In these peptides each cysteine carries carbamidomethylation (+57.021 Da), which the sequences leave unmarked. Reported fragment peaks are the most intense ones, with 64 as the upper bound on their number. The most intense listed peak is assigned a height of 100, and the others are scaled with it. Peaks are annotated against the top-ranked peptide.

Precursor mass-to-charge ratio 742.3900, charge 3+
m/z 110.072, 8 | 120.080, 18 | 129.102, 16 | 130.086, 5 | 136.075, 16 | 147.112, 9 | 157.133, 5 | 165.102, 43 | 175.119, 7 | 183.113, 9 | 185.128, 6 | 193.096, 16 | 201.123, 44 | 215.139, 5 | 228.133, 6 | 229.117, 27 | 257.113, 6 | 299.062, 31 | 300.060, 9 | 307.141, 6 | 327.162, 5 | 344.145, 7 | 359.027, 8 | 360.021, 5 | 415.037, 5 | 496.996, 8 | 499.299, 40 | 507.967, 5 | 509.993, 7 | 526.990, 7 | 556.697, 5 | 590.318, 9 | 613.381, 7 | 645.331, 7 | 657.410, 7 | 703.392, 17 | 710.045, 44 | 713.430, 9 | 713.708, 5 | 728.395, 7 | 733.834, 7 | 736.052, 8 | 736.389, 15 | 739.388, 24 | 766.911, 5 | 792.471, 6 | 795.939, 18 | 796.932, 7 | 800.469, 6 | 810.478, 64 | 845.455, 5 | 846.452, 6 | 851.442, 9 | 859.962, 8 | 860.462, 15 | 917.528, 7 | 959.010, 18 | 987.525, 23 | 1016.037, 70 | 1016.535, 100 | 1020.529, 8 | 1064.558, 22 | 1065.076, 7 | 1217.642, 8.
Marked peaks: 175.119 = y1 +R, 739.388 = y14 2+, 795.939 = y15 2+ +I, 859.962 = y16 2+ +Q, 959.010 = y18 2+ +PT, 987.525 = y19 2+ +G, 1016.037 = y20 2+ +G, 1064.558 = y21 2+ +P, 710.045 = y21 3+, 851.442 = y16-NH3 2+, 736.389 = p-H2O 3+, 120.080 = imm F, 860.462 = y16 2+ isotope, 1016.535 = y20 2+ isotope
Candidates:
1. PPGGPTQIISTRPSVEAFGGTR	0.90
Calculated monoisotopic mass: 2224.1600 Da | Cleavages seen: 8 of 21 | Precursor neutral mass: 2224.148 Da | Residues the ladder does not order: P5-T6, I9-T21

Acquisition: Species sampled: Homo sapiens. MS2 fragmentation method: HCD.